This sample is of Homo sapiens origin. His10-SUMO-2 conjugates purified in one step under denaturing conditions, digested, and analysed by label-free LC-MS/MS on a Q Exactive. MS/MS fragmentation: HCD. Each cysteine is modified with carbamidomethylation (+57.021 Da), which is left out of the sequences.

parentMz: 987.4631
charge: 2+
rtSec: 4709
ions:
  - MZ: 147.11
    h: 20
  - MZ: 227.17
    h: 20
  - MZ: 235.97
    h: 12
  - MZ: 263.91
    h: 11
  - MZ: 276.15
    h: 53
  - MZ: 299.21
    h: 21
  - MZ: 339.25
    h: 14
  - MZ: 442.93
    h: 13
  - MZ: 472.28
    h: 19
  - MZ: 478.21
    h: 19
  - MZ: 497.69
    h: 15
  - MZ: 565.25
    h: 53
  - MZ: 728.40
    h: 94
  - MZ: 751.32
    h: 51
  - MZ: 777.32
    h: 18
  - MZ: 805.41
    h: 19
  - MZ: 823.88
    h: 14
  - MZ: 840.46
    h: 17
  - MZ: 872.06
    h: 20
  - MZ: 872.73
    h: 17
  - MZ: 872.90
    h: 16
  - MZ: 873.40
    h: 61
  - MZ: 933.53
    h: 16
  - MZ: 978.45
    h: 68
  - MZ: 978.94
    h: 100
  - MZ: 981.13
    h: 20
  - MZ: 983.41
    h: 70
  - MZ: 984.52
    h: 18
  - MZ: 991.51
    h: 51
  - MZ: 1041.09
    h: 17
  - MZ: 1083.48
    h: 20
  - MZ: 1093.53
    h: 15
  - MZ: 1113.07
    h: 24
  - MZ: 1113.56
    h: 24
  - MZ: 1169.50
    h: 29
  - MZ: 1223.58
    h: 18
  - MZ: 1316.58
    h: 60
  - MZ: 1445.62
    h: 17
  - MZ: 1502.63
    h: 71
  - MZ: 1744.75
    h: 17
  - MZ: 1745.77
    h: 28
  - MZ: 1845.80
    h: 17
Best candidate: KTLEGEFSVTMWSSDEK
P(correct): 99%
Other possibilities: none
Precursor error: +1.4 ppm; Explained intensity: 59%; Species: Homo sapiens; Precursor neutral mass: 1972.912 Da; Residues the ladder does not order: L3-E4, S8-V9, T10-M11, S14-D15
Peak labels:
  147.11 y1
  276.15 y2
  472.28 b4
  478.21 y4
  565.25 y5
  751.32 y6
  805.41 b7
  872.90 y15++
  978.45 parent-H2O++
  978.94 parent-NH3++
  983.41 y8
  991.51 b9
  1169.50 y10
  1223.58 b11
  1316.58 y11
  1445.62 y12
  1502.63 y13
  1744.75 y15
  1845.80 y16